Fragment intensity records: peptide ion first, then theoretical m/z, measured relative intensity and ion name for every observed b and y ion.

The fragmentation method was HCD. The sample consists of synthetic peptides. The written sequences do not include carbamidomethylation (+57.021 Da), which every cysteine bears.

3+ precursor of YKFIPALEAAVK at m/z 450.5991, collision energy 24
147.113	11	y_1
246.181	8	y_2
259.153	2	y_5^2+
292.166	7	b_2
315.695	22	y_6^2+
317.218	11	y_3
325.189	17	b_5^2+
360.708	10	b_6^2+
388.255	42	y_4
399.740	74	y_8^2+
417.250	25	b_7^2+
439.234	7	b_3
456.282	1	y_9^2+
481.771	4	b_8^2+
517.298	100	y_5
552.318	45	b_4
552.808	5	b_10^2+
593.863	3	y_11^2+
630.382	76	y_6
649.371	2	b_5
701.419	36	y_7
720.408	73	b_6
798.472	15	y_8
833.492	11	b_7
962.535	2	b_8

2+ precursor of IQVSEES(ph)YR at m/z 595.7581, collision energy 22
175.119	2	y_1
242.150	95	b_2
338.182	5	y_2
341.218	23	b_3
425.653	2	y_6^2+
428.250	3	b_4
475.187	2	y_7^2+
505.181	3	y_3
539.216	13	y_8^2+
557.293	1	b_5
634.223	5	y_4
686.336	1	b_6
763.266	4	y_5
850.298	51	y_6
949.366	100	y_7
1077.425	2	y_8

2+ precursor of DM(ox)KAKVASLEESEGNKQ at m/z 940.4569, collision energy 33
147.076	41	y_1
263.070	100	b_2
275.171	93	y_2
389.214	17	y_3
391.165	38	b_3
446.236	66	y_4
462.202	76	b_4
575.278	31	y_5
590.297	17	b_5
662.310	48	y_6
689.365	45	b_6
746.353	17	b_14^2+
760.402	31	b_7
791.353	24	y_7
803.375	24	b_15^2+
809.426	41	y_15^2+
847.434	21	b_8
867.422	24	b_16^2+
882.943	45	y_16^2+
920.396	28	y_8
1033.480	21	y_9
1120.512	52	y_10
1191.549	79	y_11
1290.617	48	y_12
1418.712	31	y_13

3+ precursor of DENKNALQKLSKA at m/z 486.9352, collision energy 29
218.150	25	y_2
245.077	67	b_2
273.684	17	y_5^2+
305.182	33	y_3
336.651	25	b_6^2+
337.713	17	y_6^2+
359.120	8	b_3
393.193	8	b_7^2+
394.255	17	y_7^2+
418.266	58	y_4
429.774	8	y_8^2+
486.795	50	y_9^2+
546.361	75	y_5
550.843	33	y_10^2+
577.812	8	b_10^2+
601.258	25	b_5
607.864	92	y_11^2+
621.328	17	b_11^2+
672.295	100	b_6
674.420	50	y_6
685.375	17	b_12^2+
785.379	17	b_7

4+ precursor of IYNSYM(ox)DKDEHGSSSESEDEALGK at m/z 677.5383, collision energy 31
147.113	30	y_1
204.134	100	y_2
277.155	41	b_2
316.666	4	y_6^2+
317.218	43	y_3
388.255	41	y_4
391.198	10	b_3
517.298	41	y_5
632.325	80	y_6
706.793	4	b_11^2+
716.813	8	y_14^2+
735.304	7	b_12^2+
743.974	5	y_20^3+
761.368	30	y_7
772.985	13	y_21^3+
778.820	10	b_13^2+
781.334	13	y_15^2+
810.999	49	y_22^3+
838.848	9	y_16^2+
848.400	55	y_8
865.354	36	y_23^3+
902.895	11	y_17^2+
930.373	18	b_16^2+
960.409	13	y_18^2+
973.889	13	b_17^2+
977.442	11	y_9
1033.926	7	y_19^2+
1064.474	15	y_10
1095.924	6	b_19^2+
1151.506	13	y_11
1158.974	6	y_21^2+
1160.445	4	b_20^2+
1238.538	6	y_12
1295.560	16	y_13
1297.527	7	y_23^2+

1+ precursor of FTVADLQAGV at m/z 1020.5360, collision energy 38
118.086	8	y_1
175.108	25	y_2
246.145	11	y_3
249.123	100	b_2
348.192	25	b_3
374.203	10	y_4
419.229	21	b_4
487.287	7	y_5
534.256	30	b_5
602.314	10	y_6
647.340	5	b_6